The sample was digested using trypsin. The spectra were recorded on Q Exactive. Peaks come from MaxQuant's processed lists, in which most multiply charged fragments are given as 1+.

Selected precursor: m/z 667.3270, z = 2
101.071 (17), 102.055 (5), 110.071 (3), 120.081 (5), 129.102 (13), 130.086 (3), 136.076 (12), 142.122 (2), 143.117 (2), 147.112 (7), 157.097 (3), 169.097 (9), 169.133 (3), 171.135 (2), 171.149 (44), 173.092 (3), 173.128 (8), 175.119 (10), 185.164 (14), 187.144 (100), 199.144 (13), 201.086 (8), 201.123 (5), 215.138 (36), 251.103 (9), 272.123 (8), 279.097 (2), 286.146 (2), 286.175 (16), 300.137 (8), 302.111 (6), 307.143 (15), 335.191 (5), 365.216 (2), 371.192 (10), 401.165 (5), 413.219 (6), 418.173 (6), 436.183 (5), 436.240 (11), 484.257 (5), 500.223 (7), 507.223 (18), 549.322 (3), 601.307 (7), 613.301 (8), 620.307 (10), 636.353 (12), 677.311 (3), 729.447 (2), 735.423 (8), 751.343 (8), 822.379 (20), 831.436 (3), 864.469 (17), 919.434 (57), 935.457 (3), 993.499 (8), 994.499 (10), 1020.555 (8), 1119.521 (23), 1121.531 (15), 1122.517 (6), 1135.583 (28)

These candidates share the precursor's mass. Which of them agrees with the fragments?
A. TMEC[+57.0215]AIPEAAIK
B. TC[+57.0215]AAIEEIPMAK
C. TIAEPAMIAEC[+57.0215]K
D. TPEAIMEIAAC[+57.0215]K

TIAEPAMIAEC[+57.0215]K (C). Matching the b and y ions to the spectrum gives 1 for A, 1 for B, 11 for C and 4 for D.

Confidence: near certain
Identified fragments:
187.14 a_2
919.43 y_8
215.14 b_2
1119.52 y_10
822.38 y_7
507.22 y_4
286.18 b_3
307.14 y_2
129.10 y_1-H2O
620.31 y_5
169.10 int. PA
300.14 int. PAM
613.30 int. PAMIAE
751.34 y_6
201.09 int. AE
147.11 y_1
413.22 int. PAMI
418.17 y_3-H2O
484.26 int. PAMIA
102.06 immonium E
436.18 y_3
130.09 y_1-NH3
173.09 int. AE-CO